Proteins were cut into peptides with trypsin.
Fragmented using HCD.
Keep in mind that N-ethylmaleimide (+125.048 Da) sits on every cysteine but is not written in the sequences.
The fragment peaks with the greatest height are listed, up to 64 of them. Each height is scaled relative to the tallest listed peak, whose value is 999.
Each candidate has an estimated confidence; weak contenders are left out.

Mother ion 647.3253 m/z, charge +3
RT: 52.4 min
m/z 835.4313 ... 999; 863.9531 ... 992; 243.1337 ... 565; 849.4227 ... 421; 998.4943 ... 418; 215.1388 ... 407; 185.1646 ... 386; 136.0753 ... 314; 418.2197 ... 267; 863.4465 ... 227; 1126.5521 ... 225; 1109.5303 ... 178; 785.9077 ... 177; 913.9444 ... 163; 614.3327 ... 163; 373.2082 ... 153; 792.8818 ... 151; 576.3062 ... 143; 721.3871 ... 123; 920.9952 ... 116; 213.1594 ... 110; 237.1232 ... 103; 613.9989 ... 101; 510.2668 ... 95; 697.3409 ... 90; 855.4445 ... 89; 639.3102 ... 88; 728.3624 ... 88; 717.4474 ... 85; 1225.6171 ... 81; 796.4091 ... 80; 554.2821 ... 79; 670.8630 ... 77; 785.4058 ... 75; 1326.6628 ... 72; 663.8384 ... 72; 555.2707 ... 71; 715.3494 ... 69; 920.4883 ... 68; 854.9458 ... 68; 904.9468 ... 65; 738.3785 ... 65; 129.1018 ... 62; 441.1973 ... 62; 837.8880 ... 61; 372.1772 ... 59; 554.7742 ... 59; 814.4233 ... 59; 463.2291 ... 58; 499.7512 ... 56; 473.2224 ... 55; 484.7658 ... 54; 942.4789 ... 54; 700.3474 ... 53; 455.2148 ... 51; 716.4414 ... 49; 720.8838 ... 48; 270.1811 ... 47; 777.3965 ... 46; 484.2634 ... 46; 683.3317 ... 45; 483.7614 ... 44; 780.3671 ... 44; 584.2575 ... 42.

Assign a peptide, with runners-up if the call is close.
* IELQ[+0.9840]ETVQYPVEHPEK (firm, 99%)

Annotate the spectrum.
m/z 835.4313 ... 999 y7; 863.9531 ... 992 unassigned; 243.1337 ... 565 b2; 849.4227 ... 421 y14^2+; 998.4943 ... 418 y8; 215.1388 ... 407 a2; 185.1646 ... 386 unassigned; 136.0753 ... 314 Imm-Y; 418.2197 ... 267 y7^2+; 863.4465 ... 227 unassigned; 1126.5521 ... 225 y9; 1109.5303 ... 178 y9-17; 785.9077 ... 177 unassigned; 913.9444 ... 163 y15^2+; 614.3327 ... 163 unassigned; 373.2082 ... 153 y3; 792.8818 ... 151 y13^2+; 576.3062 ... 143 unassigned; 721.3871 ... 123 unassigned; 920.9952 ... 116 unassigned; 213.1594 ... 110 unassigned; 237.1232 ... 103 unassigned; 613.9989 ... 101 unassigned; 510.2668 ... 95 y4; 697.3409 ... 90 b6-18; 855.4445 ... 89 unassigned; 639.3102 ... 88 y5; 728.3624 ... 88 y12^2+; 717.4474 ... 85 unassigned; 1225.6171 ... 81 y10; 796.4091 ... 80 b7-18; 554.2821 ... 79 unassigned; 670.8630 ... 77 unassigned; 785.4058 ... 75 unassigned; 1326.6628 ... 72 y11; 663.8384 ... 72 y11^2+; 555.2707 ... 71 y9-17^2+; 715.3494 ... 69 b6; 920.4883 ... 68 unassigned; 854.9458 ... 68 unassigned; 904.9468 ... 65 y15-18^2+; 738.3785 ... 65 y6; 129.1018 ... 62 y1-18; 441.1973 ... 62 unassigned; 837.8880 ... 61 unassigned; 372.1772 ... 59 internal ELQ[+0.9840]; 554.7742 ... 59 y9-18^2+; 814.4233 ... 59 b7; 463.2291 ... 58 internal PVEH; 499.7512 ... 56 y8^2+; 473.2224 ... 55 internal LQ[+0.9840]ET; 484.7658 ... 54 unassigned; 942.4789 ... 54 b8; 700.3474 ... 53 unassigned; 455.2148 ... 51 unassigned; 716.4414 ... 49 unassigned; 720.8838 ... 48 unassigned; 270.1811 ... 47 unassigned; 777.3965 ... 46 unassigned; 484.2634 ... 46 unassigned; 683.3317 ... 45 unassigned; 483.7614 ... 44 unassigned; 780.3671 ... 44 unassigned; 584.2575 ... 42 unassigned.

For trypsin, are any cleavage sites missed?
Missed sites: 0.

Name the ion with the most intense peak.
What appears at m/z 835.4313 is y7, namely the last 7 residues (PVEHPEK), charge 1+.